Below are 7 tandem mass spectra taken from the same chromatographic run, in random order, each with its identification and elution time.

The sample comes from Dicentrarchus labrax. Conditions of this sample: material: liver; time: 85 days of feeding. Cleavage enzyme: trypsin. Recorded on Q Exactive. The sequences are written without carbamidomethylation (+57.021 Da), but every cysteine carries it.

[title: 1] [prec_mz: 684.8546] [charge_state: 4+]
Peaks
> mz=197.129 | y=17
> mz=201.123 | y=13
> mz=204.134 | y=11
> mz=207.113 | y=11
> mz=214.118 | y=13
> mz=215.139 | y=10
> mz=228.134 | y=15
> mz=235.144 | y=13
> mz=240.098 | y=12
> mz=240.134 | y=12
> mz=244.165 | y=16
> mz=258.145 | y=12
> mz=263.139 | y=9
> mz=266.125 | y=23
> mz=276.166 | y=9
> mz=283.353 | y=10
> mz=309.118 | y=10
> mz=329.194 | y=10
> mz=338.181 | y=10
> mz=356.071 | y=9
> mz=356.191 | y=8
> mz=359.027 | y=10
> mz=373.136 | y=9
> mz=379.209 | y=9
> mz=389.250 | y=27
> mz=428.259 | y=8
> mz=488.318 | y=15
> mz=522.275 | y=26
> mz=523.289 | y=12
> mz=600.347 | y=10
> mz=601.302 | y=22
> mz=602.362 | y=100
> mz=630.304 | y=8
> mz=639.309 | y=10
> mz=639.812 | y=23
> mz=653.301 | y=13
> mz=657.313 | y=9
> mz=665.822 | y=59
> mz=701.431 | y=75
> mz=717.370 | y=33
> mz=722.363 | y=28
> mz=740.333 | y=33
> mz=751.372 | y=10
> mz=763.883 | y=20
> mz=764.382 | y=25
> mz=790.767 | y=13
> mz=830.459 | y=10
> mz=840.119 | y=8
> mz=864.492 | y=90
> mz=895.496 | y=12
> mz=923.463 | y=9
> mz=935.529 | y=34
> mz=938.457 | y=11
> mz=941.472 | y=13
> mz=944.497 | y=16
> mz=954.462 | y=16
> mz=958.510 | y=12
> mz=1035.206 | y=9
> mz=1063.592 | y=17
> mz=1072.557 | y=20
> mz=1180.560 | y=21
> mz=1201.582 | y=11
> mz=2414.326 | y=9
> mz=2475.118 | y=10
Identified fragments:
- 602.362: y5
- 864.492: y7
- 701.431: y6
- 665.822: b11++
- 935.529: y8
- 722.363: b12++
- 389.250: y3
- 764.382: b13-NH3++
- 266.125: b2
- 601.302: b10++
- 1072.557: b9
- 763.883: b13-H2O++
- 1063.592: y9
- 197.129: int IT-H2O
- 488.318: y4
- 228.134: int LN
- 235.144: int YV-CO
- 214.118: int VN
- 958.510: b8
- 523.289: y9-H2O++
- 215.139: int IT
- 657.313: b11-NH3++
- 373.136: int NEE
- 263.139: int YV
- 276.166: y2
- 379.209: b3
Sequences that fit:
1. HQLITHDLNEELTEQAYVNVLTR [secure, 99%]
Eluted at 107.9 min

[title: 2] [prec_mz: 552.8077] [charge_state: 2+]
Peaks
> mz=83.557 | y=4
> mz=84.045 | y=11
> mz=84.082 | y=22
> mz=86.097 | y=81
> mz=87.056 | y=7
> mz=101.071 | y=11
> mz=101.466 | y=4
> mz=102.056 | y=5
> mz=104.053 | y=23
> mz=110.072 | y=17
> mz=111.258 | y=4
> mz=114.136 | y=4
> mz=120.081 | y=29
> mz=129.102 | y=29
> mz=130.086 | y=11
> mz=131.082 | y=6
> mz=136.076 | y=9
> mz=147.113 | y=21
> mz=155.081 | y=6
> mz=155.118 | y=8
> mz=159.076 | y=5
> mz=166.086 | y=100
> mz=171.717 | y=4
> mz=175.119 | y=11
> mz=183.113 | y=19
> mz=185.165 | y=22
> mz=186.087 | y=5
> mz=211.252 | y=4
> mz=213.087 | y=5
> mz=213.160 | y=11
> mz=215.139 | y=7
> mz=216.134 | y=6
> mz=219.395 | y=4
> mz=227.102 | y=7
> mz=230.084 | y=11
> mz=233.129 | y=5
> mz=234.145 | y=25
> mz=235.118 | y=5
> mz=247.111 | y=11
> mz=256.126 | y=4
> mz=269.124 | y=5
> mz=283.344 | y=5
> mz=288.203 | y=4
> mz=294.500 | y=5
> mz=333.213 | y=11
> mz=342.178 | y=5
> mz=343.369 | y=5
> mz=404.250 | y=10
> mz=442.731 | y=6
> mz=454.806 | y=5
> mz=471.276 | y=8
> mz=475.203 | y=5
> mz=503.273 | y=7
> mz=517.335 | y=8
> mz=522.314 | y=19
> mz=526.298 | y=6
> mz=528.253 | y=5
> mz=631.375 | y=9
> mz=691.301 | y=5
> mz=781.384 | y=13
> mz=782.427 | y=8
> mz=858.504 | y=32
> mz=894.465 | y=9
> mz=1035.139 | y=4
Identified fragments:
- 86.097: imm L/I
- 858.504: y9
- 129.102: y1-H2O
- 234.145: y2
- 104.053: imm M
- 84.082: imm K-NH3
- 147.113: y1
- 183.113: b2-CH4SO
- 247.111: b2
- 333.213: y3
- 130.086: y1-NH3
- 404.250: y4
- 631.375: y6
- 471.276: y10-CH4SO++
- 517.335: y5
- 503.273: y10++
- 87.056: imm N
- 216.134: y2-H2O
- 342.178: int GGIN
Sequences that fit:
1. VM(ox)GGINLAVSK [secure, 99%]
Eluted at 49.5 min

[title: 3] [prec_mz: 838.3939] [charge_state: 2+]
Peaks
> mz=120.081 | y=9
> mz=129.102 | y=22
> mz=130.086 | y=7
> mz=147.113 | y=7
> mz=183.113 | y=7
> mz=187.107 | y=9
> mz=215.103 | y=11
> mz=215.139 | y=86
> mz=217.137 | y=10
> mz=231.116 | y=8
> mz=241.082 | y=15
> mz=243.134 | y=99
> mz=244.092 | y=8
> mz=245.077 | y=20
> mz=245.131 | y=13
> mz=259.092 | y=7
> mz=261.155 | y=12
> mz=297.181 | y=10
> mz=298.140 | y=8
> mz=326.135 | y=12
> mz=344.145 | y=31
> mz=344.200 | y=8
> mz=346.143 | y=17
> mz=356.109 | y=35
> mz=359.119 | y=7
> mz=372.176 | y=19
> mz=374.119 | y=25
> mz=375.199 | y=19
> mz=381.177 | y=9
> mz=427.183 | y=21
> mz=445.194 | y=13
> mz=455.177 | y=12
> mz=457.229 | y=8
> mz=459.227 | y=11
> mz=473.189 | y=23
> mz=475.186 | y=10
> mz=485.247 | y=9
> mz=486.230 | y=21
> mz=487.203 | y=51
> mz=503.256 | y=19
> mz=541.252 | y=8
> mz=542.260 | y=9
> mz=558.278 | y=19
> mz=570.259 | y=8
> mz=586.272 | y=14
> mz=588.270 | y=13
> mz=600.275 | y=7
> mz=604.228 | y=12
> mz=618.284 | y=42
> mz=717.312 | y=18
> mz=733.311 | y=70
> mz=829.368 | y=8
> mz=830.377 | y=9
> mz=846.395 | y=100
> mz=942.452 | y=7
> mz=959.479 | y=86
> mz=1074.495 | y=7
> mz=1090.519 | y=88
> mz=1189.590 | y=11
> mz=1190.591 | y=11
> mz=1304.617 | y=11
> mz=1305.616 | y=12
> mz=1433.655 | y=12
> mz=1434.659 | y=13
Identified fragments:
- 846.395: y7
- 243.134: b2
- 1090.519: y9
- 215.139: a2
- 959.479: y8
- 733.311: y6
- 487.203: b4
- 618.284: y5
- 356.109: int EED-H2O
- 344.145: int EDV
- 374.119: int EED
- 473.189: int EEDV
- 129.102: y1-H2O
- 486.230: y4-NH3
- 245.077: int ED
- 375.199: y3
- 503.256: y4
- 558.278: a5
- 372.176: b3
- 717.312: b6
- 346.143: int DVM
- 241.082: int EE-H2O
- 586.272: b5
- 1434.659: y12 13C
- 245.131: int ML
- 1433.655: y12
- 1305.616: y11 13C
- 261.155: y2
- 326.135: int EDV-H2O
- 459.227: int DVML
- 1190.591: y10 13C
- 1189.590: y10
- 1304.617: y11
- 215.103: int DV
- 475.186: int EDVM
- 217.137: int ML-CO
- 187.107: int DV-CO
- 485.247: y4-H2O
- 344.200: int VML
- 829.368: y7-NH3
- 457.229: int LLDD
- 231.116: int VM
- 244.092: int DQ
- 359.119: int DDQ
- 130.086: y1-NH3
- 259.092: int EE
- 147.113: y1
- 942.452: y8-NH3
- 600.275: y5-H2O
Sequences that fit:
1. IEEDVMLLDDQNNK [secure, 99%]
Eluted at 83.3 min

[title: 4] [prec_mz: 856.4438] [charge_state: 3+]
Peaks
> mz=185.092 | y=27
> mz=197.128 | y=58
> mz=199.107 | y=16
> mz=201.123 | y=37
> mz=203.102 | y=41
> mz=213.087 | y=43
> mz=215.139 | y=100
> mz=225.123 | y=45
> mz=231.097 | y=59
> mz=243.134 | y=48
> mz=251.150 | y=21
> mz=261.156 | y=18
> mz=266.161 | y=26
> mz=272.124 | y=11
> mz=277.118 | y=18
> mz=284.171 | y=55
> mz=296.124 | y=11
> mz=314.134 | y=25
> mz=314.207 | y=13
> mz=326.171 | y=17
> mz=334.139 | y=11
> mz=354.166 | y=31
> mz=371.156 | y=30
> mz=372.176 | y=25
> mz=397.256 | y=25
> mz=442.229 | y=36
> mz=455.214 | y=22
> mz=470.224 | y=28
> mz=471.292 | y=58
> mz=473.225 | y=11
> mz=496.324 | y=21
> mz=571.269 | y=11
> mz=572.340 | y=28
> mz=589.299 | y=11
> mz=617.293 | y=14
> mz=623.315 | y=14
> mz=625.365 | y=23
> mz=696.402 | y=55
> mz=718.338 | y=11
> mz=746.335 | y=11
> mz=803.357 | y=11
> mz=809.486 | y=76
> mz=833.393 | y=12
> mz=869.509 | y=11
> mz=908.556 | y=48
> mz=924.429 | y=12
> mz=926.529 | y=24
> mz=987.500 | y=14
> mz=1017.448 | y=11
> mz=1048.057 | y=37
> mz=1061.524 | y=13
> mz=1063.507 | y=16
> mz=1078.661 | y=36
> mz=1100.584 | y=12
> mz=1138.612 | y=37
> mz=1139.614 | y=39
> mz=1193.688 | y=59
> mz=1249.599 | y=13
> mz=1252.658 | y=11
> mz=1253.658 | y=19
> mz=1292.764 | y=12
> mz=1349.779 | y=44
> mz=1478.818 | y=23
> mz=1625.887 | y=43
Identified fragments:
- 215.139: a2
- 809.486: y7
- 231.097: int ET
- 1193.688: y11
- 696.402: y6
- 284.171: y2
- 908.556: y8
- 243.134: b2
- 225.123: b2-H2O
- 1349.779: y13
- 1625.887: y15
- 213.087: int ET-H2O
- 203.102: int ET-CO
- 1048.057: y20++
- 1078.661: y10
- 354.166: b3-H2O
- 371.156: int PTDG
- 470.224: int PTDGV
- 266.161: y2-H2O
- 314.134: int PTD
- 397.256: y3
- 372.176: b3
- 1478.818: y14
- 625.365: y5
- 455.214: b4-H2O
- 251.150: int LH
- 496.324: y4
- 277.118: int FE
- 199.107: int TP
- 617.293: int PTDGVF
- 924.429: b9-H2O
- 1292.764: y12
- 296.124: int PTD-H2O
- 272.124: int DGV
- 473.225: b4
- 334.139: int FEG
Sequences that fit:
1. ELETPTDGVFEGVDGLVLAEVLHK [secure, 99%]
Eluted at 145.0 min

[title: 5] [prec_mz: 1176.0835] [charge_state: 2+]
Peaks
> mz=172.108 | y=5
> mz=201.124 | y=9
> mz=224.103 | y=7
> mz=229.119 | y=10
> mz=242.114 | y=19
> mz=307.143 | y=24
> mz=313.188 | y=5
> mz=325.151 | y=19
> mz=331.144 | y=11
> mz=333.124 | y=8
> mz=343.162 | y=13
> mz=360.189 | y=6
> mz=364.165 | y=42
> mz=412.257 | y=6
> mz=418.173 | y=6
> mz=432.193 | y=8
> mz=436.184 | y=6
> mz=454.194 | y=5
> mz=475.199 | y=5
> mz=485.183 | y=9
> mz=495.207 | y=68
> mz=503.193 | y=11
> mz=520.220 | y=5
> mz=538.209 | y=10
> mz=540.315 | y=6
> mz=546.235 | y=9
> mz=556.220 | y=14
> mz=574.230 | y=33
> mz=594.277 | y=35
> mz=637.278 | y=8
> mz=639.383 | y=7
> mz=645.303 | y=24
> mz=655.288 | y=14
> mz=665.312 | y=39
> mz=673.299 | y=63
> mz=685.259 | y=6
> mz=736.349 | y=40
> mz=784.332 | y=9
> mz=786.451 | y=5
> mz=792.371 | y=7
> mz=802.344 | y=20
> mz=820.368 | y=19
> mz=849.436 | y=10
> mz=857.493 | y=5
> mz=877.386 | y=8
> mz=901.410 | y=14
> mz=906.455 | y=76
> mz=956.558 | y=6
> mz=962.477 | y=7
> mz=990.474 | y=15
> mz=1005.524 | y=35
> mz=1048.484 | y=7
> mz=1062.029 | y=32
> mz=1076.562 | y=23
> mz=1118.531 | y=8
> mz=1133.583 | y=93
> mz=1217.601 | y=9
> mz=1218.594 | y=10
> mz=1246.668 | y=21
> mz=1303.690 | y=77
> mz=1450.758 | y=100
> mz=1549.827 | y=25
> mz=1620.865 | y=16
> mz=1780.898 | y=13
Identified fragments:
- 1450.758: y15
- 1133.583: y12
- 1303.690: y14
- 906.455: y9
- 495.207: y4
- 364.165: y3
- 736.349: y7
- 665.312: y6
- 594.277: y5
- 1005.524: y10
- 574.230: int PGSTCA
- 1062.029: y22++
- 1549.827: y16
- 307.143: y2
- 1076.562: y11
- 1246.668: y13
- 802.344: b8
- 242.114: int PGS
- 1620.865: y17
- 901.410: b9
- 1780.898: y18
- 343.162: int PGST
- 331.144: int CAV
- 503.193: int PGSTC
- 849.436: y8
- 1218.594: b12
- 229.119: b2
- 784.332: b8-H2O
- 201.124: a2
- 432.193: int TCAV
- 333.124: int TCA
- 224.103: int PGS-H2O
- 1048.484: b10
- 313.188: int GLAA
Sequences that fit:
1. VEPGSTCAVFGLGAVGLAAVMGCK [secure, 99%]
Eluted at 145.1 min

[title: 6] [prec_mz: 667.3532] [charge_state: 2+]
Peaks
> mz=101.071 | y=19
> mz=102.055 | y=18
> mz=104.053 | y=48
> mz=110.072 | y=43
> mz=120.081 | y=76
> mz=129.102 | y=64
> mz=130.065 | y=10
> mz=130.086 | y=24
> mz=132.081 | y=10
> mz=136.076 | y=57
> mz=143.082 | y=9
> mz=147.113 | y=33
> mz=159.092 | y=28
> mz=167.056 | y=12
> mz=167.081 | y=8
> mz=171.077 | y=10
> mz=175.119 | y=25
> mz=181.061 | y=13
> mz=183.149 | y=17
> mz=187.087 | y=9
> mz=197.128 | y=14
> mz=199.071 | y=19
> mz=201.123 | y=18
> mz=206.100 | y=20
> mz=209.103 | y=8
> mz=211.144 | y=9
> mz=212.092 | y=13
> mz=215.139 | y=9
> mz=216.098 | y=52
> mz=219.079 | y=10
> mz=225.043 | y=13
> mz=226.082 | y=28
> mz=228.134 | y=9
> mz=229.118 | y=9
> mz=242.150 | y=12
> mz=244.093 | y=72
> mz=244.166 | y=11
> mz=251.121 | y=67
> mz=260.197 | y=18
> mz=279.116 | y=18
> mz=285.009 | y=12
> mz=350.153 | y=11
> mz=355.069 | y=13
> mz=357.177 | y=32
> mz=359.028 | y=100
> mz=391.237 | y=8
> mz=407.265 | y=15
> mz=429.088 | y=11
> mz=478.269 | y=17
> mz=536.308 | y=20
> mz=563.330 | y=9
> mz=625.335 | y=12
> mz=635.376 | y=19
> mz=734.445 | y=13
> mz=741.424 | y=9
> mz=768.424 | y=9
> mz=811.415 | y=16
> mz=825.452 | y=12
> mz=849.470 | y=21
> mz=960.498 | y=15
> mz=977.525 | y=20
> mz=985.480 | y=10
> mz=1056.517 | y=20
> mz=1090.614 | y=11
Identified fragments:
- 120.081: imm F
- 244.093: b2
- 129.102: y1-H2O
- 216.098: a2
- 147.113: y1
- 357.177: b3
- 226.082: b2-H2O
- 130.086: y1-NH3
- 849.470: y7
- 977.525: y8
- 536.308: y4
- 635.376: y5
- 101.071: imm Q
- 260.197: y2
- 102.055: imm E
- 960.498: y8-NH3
- 407.265: y3
- 734.445: y6
- 1090.614: y9
Sequences that fit:
1. NELQDVVEFLK [secure, 99%]
Another precursor seems to contribute: MFACSLFSMIK [z=2] - b2 279.116, b3 350.153, y3 391.237, y4 478.269, y5 625.335, y7 825.452, y8 985.480, y9 1056.517
Eluted at 132.6 min

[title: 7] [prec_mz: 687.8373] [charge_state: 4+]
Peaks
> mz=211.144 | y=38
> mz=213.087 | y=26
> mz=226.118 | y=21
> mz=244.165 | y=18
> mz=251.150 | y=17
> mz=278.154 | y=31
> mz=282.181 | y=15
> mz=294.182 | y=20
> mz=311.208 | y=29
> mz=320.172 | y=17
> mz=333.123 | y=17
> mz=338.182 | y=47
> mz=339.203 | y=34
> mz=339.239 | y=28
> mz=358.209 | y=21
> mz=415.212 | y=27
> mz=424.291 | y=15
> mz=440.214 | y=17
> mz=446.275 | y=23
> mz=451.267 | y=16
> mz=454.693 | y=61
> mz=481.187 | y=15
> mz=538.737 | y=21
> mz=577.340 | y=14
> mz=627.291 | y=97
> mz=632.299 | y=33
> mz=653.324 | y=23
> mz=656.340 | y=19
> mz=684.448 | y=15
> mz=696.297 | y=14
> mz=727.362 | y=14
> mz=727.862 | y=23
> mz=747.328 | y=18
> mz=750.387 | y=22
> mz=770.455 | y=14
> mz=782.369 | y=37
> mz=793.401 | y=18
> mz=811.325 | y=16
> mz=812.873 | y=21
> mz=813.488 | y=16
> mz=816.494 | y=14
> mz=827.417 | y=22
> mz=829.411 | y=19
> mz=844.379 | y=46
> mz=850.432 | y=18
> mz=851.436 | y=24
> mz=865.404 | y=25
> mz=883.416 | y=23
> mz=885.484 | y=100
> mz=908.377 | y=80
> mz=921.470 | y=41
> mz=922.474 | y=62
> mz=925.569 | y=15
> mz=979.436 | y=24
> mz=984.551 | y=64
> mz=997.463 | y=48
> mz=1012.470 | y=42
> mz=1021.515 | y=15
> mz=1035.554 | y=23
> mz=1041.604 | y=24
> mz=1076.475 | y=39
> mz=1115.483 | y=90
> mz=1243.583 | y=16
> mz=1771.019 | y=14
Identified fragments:
- 627.291: y5
- 1115.483: y9
- 997.463: b9
- 338.182: b3
- 782.369: b7
- 278.154: y2
- 339.239: int PIK
- 415.212: y3
- 865.404: b8-H2O
- 883.416: b8
- 653.324: b6
- 727.862: y12++ 13C
- 320.172: b3-H2O
- 1243.583: y10
- 451.267: b4
- 282.181: int API
- 481.187: int PDHM
- 727.362: y12++
Sequences that fit:
1. SIHLSDETNLNAPIKPFEDPDHMK [secure, 99%]
Another precursor seems to contribute: KGFIGPGIDVPAPDM(ox)STGER [z=3] - b4 446.275, y6 696.297, b8 770.455, y7 811.325, b9 885.484, y8 908.377, b10 984.551, y10 1076.475
Eluted at 77.7 min